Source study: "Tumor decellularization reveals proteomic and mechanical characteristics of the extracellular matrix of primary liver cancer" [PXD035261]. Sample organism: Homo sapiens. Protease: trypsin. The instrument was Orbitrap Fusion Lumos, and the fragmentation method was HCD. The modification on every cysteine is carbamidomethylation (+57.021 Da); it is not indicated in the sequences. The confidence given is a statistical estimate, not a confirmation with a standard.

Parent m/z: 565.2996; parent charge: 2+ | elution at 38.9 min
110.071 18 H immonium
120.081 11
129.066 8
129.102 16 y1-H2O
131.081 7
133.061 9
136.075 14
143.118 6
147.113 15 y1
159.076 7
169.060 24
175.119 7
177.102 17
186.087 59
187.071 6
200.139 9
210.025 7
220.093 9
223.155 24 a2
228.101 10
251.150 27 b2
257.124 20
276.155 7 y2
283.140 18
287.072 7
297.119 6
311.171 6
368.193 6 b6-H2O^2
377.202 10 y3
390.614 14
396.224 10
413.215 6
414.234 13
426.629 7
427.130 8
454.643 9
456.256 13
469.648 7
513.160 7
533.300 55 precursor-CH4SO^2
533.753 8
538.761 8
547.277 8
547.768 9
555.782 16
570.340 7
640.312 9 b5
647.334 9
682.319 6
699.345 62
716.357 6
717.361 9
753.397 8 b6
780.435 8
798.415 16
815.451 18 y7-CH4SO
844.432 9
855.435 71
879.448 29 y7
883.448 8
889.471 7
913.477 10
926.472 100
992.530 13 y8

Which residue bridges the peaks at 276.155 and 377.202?
The spacing comes out at 101.047. That corresponds to threonine (T), residue mass 101.048.

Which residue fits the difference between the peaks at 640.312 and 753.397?
The residue mass of leucine or isoleucine (L/I) is 113.084, which matches the gap of 113.085.

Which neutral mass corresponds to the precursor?
The neutral mass is 1128.585 Da, from (m/z − 1.00728) × 2.

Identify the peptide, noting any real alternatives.
1. HIEM[Oxidation]ILTEK (near certain, 99%)

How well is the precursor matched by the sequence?
With a calculated m/z of 565.2997, the error comes to -0.2 ppm.

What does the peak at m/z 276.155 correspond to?
The signal at m/z 276.155 is annotated y2: the last 2 residues (EK), charge 1+.